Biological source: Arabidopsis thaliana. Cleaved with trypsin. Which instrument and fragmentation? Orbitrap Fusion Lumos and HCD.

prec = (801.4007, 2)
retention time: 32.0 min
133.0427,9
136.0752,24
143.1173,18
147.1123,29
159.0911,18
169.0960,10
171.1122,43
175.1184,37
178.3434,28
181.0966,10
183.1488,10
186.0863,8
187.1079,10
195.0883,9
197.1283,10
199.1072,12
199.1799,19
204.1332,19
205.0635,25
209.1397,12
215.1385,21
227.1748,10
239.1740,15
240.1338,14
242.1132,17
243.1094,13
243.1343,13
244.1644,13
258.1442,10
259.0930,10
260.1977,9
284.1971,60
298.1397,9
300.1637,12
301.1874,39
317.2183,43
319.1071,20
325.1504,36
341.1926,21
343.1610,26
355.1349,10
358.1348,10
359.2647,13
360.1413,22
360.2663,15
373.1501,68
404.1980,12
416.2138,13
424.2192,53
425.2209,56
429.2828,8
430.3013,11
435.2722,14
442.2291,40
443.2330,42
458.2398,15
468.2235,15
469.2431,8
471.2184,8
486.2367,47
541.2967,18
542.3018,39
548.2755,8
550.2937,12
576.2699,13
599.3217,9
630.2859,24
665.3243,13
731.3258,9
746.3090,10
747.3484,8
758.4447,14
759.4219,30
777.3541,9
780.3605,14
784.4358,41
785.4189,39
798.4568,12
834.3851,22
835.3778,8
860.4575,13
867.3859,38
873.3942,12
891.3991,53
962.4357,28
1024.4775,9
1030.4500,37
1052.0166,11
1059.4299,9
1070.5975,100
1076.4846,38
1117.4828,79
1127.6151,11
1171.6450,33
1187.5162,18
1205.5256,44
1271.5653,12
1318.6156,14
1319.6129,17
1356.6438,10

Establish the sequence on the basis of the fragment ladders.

Converting the precursor at m/z 801.4007 (2+) to neutral mass gives 1600.787 Da.

The y ions, taken from the C-terminus, build up from water plus a proton (19.018):
y1 147.1123: +128.0945 = K
y3 341.1926: +194.0803 = possibly G + H (order not shown)
y ion 630.2859: +289.0933 = a gap that this step does not resolve
y ion 777.3541: +147.0682 = F
y ion 834.3851: +57.0310 = G
y ion 891.3991: +57.0140 = G
y ion 962.4357: +71.0366 = A
y ion 1076.4846: +114.0489 = N
y ion 1205.5256: +129.0410 = E
Last y -> MH+ (whole peptide): 396.27 = a gap that this step does not resolve

b ladder (N-terminus first), start = proton (1.007):
b2 171.1122: +170.1049 = possibly A + V, or G + L/I (order not shown)
b3 284.1971: +113.0849 = L/I
b ion 1318.6156: +1034.4185 = a gap that this step does not resolve
Delta (MH+ - H2O - last b): 265.17 = possibly H + K (order not shown)

From b 284.1971, y 1205.5256 and the neutral mass: 113.08 = L/I
From b 1318.6156, y 341.1926 and the neutral mass: 57.01 = G
From b 1318.6156, y 147.1123 and the neutral mass: 137.07 = H

What the steps support is [170.1049 Da]LLENAGGF[289.0933 Da]GHK; they leave the rest open. Each L may be isoleucine.

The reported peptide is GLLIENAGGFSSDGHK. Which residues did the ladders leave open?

170.1049 Da is GL, whose residues add up to 170.106.
289.0933 Da is SSD, whose residues add up to 289.091.
Total: 1600.785 Da calculated, 1600.787 Da from the precursor.

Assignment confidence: 99%
Marked peaks: 143.1173: a2 | 147.1123: y1 | 171.1122: b2 | 186.0863: int AGG | 243.1094: int NAG | 284.1971: b3 | 341.1926: y3 | 630.2859: y6 | 777.3541: y7 | 834.3851: y8 | 873.3942: y9-18 | 891.3991: y9 | 962.4357: y10 | 1059.4299: y11-17 | 1076.4846: y11 | 1187.5162: y12-18 | 1205.5256: y12 | 1318.6156: b14 | 1319.6129: b14 13C